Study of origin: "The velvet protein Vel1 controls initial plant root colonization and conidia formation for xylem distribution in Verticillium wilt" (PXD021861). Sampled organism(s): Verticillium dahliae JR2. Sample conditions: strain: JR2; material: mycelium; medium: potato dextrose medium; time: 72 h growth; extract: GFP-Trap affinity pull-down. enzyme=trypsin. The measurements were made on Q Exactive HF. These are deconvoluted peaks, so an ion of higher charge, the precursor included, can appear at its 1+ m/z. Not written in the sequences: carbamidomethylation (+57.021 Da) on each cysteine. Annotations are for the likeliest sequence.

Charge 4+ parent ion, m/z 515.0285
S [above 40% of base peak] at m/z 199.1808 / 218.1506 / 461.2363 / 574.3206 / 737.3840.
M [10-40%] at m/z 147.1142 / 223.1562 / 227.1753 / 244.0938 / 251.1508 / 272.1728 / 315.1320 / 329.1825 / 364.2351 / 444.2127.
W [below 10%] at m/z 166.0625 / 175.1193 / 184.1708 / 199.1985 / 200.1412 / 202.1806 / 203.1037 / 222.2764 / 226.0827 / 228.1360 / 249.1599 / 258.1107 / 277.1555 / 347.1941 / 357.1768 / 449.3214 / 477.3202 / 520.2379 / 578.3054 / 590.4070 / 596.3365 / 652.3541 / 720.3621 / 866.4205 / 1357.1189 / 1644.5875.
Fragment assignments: 147.1142 y(1) +K, 218.1506 y(2) +A, 347.1941 y(3) +E, 461.2363 y(4) +N, 574.3206 y(5) +L, 737.3840 y(6) +Y, 866.4205 y(7) +E, 227.1753 b(2) +II, 477.3202 b(4) +LH, 590.4070 b(5) +L, 596.3365 b(10)^2, 200.1412 y(2)-18, 329.1825 y(3)-18, 444.2127 y(4)-17, 720.3621 y(6)-17, 652.3541 b(11)-17^2, 199.1808 a(2), 449.3214 a(4), 223.1562 LH-28 internal, 226.0827 NE-18 internal, 228.1360 LN internal, 244.0938 NE internal, 249.1599 YL-28 internal, 251.1508 LH internal, 258.1107 EQ internal, 277.1555 YL internal, 315.1320 NEA internal, 357.1768 LNE internal, 364.2351 ILH internal, 520.2379 EYLN internal
Proposed peptides:
1. IILHLKDEQTEYLNEAK: almost certain, 99%
PTMs: none
Precursor mass error: +0.4 ppm
Share of listed intensity explained: 91%
Backbone bonds with an ion: 10 of 16
Measured neutral mass: 2056.085 Da
Order taken from the database: L3-H4, K6-T10